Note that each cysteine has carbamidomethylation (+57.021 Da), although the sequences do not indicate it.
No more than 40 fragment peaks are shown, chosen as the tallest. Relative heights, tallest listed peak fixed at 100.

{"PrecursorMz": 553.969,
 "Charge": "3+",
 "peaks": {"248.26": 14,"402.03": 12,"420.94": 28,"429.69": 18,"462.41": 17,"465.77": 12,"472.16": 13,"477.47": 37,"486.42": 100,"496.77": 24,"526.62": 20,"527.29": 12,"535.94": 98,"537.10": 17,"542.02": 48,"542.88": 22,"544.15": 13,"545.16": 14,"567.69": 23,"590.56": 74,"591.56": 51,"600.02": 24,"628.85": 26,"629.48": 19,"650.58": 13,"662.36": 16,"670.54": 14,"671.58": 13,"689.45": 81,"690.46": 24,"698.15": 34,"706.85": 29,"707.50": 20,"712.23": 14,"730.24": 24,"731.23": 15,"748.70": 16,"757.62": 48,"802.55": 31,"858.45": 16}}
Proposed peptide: ERDDLTQLVQTLTK - 99%
Modifications: none
Formula: C70H122N20O26
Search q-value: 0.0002
Observed mass: 1658.885 Da
Order not shown by the fragments: E1-L5
Peaks accounted for: 486.42 -> b8^2+, 535.94 -> b9^2+, 689.45 -> y6, 590.56 -> y5, 757.62 -> b13^2+, 477.47 -> b8-H2O^2+, 698.15 -> b12-H2O^2+, 802.55 -> y7, 706.85 -> b12^2+, 420.94 -> b7-H2O^2+, 730.24 -> b6, 690.46 -> y6 isotope, 600.02 -> b10^2+, 629.48 -> b5, 429.69 -> b7^2+, 462.41 -> y4, 858.45 -> b7, 731.23 -> b6 isotope, 248.26 -> y2, 650.58 -> b11^2+, 402.03 -> y7^2+, 465.77 -> y8^2+

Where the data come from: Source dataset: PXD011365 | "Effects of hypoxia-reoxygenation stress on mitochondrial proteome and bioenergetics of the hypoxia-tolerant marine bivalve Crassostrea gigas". This sample is of Magallana gigas origin. Recorded for this sample: material: gill mitochondria; extract: phosphoprotein-enriched mitochondrial proteins. Digestion of the proteins employed trypsin. Fragment tolerance: 0.5 m/z.